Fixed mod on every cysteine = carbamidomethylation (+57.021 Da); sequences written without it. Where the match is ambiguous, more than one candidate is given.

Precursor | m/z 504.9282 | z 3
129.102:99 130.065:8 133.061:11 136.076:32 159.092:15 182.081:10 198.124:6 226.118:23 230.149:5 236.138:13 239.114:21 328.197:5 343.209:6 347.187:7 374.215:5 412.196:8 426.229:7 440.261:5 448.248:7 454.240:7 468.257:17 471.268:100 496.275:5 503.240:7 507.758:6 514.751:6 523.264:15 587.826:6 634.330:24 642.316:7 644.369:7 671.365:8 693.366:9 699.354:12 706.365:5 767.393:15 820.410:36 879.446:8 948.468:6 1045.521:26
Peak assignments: 136.076 [Y immonium]; 159.092 [W immonium]; 226.118 [b4-NH3(2+)]; 230.149 [b2]; 236.138 [y4(2+)]; 239.114 [internal TH]; 347.187 [b6(2+)]; 374.215 [y3]; 412.196 [internal PQW]; 440.261 [a4]; 454.240 [y4-NH3]; 468.257 [b4]; 471.268 [y4]; 514.751 [y8-NH3(2+)]; 523.264 [y8(2+)]; 634.330 [y5]; 642.316 [y10(2+)]; 693.366 [b6]; 706.365 [y11(2+)]; 820.410 [y6]; 879.446 [b7]; 948.468 [y7]; 1045.521 [y8]
Assignment: TKTHPQWYPARQ, 99%
PTMs: none; Elemental formula: C69H101N21O18; Theoretical neutral mass: 1511.7633 Da; Mass error: -0.4 ppm; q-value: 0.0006; Species: Homo sapiens

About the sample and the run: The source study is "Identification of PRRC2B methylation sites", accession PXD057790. The analysed material came from Homo sapiens. The sample: strain: HEK 293T; extract: chymotrypsin digest. The sample was digested using chymotrypsin. Run on Q Exactive, fragmented with HCD.